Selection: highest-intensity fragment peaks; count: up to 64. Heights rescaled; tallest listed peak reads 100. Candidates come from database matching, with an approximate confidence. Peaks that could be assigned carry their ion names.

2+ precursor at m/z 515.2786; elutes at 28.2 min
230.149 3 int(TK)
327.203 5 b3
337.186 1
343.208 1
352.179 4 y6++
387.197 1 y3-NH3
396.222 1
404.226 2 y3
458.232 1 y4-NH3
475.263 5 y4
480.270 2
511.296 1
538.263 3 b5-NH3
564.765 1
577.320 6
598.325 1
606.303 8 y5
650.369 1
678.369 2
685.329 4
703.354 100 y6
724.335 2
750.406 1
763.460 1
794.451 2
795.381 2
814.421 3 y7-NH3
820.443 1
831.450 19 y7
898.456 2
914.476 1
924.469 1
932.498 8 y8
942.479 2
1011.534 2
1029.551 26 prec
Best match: PTKPMATQR (firm, 99%)
Chemical formula: C43H76N14O13S
Calculated monoisotopic mass: 1028.5437 Da
Explained intensity: 83%
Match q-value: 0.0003
Source protein: NADP-dependent malic enzyme (CCNA_03663, A0A0H3CFK2)
Precursor neutral mass: 1028.543 Da
Peptide ends: one end was not made by the enzyme
Stretches of unproven order: T7-R9

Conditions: The biological material was derived from Caulobacter vibrioides NA1000. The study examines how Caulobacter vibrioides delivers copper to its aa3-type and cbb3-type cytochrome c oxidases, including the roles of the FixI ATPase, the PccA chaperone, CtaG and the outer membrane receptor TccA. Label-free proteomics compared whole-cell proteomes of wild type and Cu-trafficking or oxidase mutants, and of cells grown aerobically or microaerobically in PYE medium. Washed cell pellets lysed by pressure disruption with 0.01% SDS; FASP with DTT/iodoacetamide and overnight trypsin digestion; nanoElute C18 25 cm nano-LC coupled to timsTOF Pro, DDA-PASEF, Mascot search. Sample conditions: strain: NA1000; material: whole cells. The peptides come from proteins digested with trypsin. Measured on timsTOF Pro.